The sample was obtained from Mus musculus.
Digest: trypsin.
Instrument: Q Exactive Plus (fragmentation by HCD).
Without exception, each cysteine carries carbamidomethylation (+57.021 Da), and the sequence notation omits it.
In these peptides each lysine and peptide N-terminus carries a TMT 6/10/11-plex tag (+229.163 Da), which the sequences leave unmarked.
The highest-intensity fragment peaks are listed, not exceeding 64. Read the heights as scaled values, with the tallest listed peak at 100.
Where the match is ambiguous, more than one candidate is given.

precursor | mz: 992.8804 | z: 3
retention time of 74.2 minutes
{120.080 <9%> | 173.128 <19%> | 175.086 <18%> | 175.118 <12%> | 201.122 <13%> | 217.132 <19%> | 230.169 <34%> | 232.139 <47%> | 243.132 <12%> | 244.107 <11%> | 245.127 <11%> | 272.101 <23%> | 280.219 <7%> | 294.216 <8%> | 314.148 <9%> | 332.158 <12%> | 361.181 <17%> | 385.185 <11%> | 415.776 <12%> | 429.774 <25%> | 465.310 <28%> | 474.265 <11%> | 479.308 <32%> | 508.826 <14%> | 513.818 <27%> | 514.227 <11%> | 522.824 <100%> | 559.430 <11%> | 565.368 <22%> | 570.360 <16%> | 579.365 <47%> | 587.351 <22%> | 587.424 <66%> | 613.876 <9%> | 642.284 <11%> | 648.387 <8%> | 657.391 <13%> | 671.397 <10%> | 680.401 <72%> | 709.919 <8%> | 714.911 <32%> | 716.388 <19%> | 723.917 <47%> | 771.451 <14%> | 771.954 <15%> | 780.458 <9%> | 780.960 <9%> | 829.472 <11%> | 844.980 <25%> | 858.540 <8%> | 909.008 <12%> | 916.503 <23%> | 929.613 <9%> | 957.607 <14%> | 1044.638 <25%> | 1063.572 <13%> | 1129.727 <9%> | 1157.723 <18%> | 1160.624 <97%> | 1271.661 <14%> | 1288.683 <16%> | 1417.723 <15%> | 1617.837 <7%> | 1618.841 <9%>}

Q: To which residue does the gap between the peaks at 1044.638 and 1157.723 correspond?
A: Spacing 113.085 -> leucine or isoleucine (L/I), residue mass 113.084.

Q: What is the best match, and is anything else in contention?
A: KPSSVSLW[Oxidation]SLEQPFSIELIEGR
Posterior probability: 90%

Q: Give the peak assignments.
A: 175.118 y1, 232.139 y2, 361.181 y3, 474.265 y4, 587.351 y5, 716.388 y6, 829.472 y7, 916.503 y8, 1063.572 y9, 1160.624 y10, 1288.683 y11, 1417.723 y12, 1617.837 y14, 587.424 b1, 294.216 b1(2+), 858.540 b4, 429.774 b4(2+), 957.607 b5, 479.308 b5(2+), 1044.638 b6, 522.824 b6(2+), 1157.723 b7, 579.365 b7(2+), 680.401 b8(2+), 723.917 b9(2+), 780.458 b10(2+), 844.980 b11(2+), 909.008 b12(2+), 1271.661 y11-NH3, 513.818 b6-H2O(2+), 570.360 b7-H2O(2+), 671.397 b8-H2O(2+), 714.911 b9-H2O(2+), 771.451 b10-H2O(2+), 559.430 a1, 929.613 a5, 1129.727 a7, 173.128 SL-CO internal, 201.122 SL internal, 217.132 PF-CO internal, 243.132 LE internal, 245.127 PF internal, 314.148 PFS-H2O internal, 332.158 PFS internal, 120.080 immonium F, 230.169 intact tag, 771.954 b10-H2O(2+)+i, 780.960 b10(2+)+i, 1618.841 y14+i

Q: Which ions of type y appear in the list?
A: y1, y2, y3, y4, y5, y6, y7, y8, y9, y10, y11, y12 and y14.

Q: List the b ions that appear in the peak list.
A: b1, b4, b5, b6, b7, b8, b9, b10, b11 and b12.

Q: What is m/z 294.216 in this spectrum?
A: The annotation at m/z 294.216 is b1(2+), which stands for the first residue (K), charge 2+.

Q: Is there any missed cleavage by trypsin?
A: No, none.